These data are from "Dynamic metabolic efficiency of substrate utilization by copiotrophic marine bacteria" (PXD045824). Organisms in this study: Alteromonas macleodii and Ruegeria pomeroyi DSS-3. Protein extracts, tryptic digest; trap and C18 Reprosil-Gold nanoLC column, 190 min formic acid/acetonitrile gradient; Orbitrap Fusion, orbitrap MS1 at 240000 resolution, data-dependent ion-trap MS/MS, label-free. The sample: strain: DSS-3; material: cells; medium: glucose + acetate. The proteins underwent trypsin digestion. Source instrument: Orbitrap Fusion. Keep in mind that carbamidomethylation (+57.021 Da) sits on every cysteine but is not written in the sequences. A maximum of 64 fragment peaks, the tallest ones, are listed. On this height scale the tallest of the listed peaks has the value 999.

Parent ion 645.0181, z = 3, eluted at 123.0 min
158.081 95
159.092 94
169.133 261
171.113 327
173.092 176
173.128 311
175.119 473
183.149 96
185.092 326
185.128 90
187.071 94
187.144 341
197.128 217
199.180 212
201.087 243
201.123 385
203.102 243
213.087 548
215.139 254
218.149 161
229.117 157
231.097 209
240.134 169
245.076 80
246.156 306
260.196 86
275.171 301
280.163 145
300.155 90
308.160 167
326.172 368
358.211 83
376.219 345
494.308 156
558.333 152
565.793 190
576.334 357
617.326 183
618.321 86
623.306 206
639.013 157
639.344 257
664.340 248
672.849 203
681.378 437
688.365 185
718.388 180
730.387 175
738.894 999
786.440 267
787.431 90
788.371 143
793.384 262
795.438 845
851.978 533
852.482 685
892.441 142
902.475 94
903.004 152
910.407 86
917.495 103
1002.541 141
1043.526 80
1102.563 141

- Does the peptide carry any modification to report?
  None.

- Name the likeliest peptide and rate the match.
  - ETLLDCLRDKLSLTGAK (99%)

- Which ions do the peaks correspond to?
  187.144: int TL-CO | 197.128: int TL-H2O | 201.123: y2-NH3 | 203.102: a2 | 213.087: b2-H2O | 215.139: int TL | 218.149: y2 | 229.117: int LD | 231.097: b2 | 275.171: y3 | 326.172: b3-H2O | 358.211: y4-H2O | 376.219: y4 | 576.334: y6 | 639.013: precursor-H2O+++ | 639.344: precursor-NH3+++ | 681.378: y12++ | 730.387: y13-NH3++ | 738.894: y13++ | 786.440: y14-H2O++ | 795.438: y14++ | 851.978: y15++ | 852.482: y15++ iso1

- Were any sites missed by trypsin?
  Yes, 2: after R8 and K10.